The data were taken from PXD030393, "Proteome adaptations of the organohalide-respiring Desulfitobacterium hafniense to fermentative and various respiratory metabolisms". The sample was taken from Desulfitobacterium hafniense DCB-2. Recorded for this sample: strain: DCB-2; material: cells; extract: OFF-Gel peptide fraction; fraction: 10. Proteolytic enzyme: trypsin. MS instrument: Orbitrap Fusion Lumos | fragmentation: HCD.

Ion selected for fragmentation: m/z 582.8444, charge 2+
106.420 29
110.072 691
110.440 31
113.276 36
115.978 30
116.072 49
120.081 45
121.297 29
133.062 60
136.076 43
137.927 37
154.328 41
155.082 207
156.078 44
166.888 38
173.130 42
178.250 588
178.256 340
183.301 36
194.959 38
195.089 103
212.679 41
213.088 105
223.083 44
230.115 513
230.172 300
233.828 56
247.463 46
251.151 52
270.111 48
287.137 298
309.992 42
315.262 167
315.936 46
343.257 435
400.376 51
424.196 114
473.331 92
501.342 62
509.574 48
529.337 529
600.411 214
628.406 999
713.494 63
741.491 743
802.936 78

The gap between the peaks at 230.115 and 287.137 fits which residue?
The gap equals 57.022 and corresponds to glycine (G), which has a residue mass of 57.021.

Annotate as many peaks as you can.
{"y1": 133.062, "y2": 230.115, "y3": 287.137, "y4": 424.196, "b1": 343.257, "b2": 529.337, "b3": 628.406, "b4": 741.491, "y2-NH3": 213.088, "y3-NH3": 270.111, "a1": 315.262, "a2": 501.342, "a3": 600.411, "a4": 713.494, "internal GP": 155.082, "internal HG": 195.089, "internal LH": 251.151, "imm. H": 110.072, "tag ion": 230.172}

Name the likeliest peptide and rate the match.
(+229.16)-IWVLHGPN
Confidence: 0.99
Lower-ranked matches: nothing close

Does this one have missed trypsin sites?
Zero.

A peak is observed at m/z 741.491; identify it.
m/z 741.491 represents b4, namely the first 4 residues (IWVL), charge 1+.

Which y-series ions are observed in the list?
y1, y2, y3 and y4.

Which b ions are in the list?
b1, b2, b3 and b4.